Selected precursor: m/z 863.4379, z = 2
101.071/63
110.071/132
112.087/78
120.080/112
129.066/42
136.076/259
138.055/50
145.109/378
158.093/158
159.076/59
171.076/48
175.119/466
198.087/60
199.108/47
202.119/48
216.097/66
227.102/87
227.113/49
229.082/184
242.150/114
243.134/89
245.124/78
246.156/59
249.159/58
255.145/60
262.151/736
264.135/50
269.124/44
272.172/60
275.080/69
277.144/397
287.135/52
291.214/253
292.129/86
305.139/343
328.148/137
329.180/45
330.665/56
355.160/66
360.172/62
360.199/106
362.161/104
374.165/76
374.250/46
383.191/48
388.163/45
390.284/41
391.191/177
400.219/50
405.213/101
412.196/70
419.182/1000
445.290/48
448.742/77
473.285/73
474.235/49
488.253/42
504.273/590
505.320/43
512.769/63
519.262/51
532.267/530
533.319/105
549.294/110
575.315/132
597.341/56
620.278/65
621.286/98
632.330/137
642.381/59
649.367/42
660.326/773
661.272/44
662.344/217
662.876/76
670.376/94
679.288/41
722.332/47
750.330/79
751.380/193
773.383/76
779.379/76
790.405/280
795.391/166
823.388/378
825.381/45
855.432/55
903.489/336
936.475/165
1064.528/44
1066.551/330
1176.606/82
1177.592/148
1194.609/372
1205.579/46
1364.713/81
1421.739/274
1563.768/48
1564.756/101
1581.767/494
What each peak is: y(1) (175.12); y(2) (262.15); y(3) (391.19); y(4) (504.27); y(5) (575.32); y(6) (662.34); y(7) (790.41); y(8) (903.49); y(9) (1066.55); y(10) (1194.61); y(12) (1364.71); y(13) (1421.74); b(1) (305.14); b(2) (362.16); b(3) (419.18); b(4) (532.27); b(5) (660.33); b(6) (823.39); b(7) (936.48); b(8) (1064.53); y(1)-NH3 (158.09); y(2)-NH3 (245.12); y(3)-NH3 (374.17); y(7)-NH3 (773.38); y(10)-H2O (1176.61); y(10)-NH3 (1177.59); b(10)-NH3 (1205.58); a(1) (277.14); a(5) (632.33); a(6) (795.39); int. SA (159.08); int. QS-H2O (198.09); int. QS (216.10); int. IQ (242.15); int. IE (243.13); int. QY-CO (264.14); int. QSA-H2O (269.12); int. QSA (287.14); int. QY (292.13); int. LQS (329.18); int. LQSA (400.22); int. IQY (405.21); immonium Q (101.07); immonium R-NH3 (112.09); immonium Y (136.08); intact tag (145.11)
Leading candidate: [+144.1021]-C[+57.0215]GGIQYLQSAIESR
Est. probability: 0.99
Could also be: none
Mods: an iTRAQ 4-plex tag on the N-terminus and carbamidomethylation on C1; Elemental formula: C70[13C]3H120N21[15N]O24S; Calculated monoisotopic mass: 1724.8638 Da; Bonds covered: 13 of 13; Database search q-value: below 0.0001; Protein match: Unconventional myosin-VI (Myo6, Q64331); Protein's organism: Mus musculus; Observed mass: 1724.861 Da; Order not fixed by the main ion series: none

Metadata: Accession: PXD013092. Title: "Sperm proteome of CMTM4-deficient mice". Sample from Mus musculus. Conditions of this sample: material: sperm; itraq mix: Cmtm4 knockout and wild type. Digestion enzyme: trypsin. Instrument of acquisition: Q Exactive.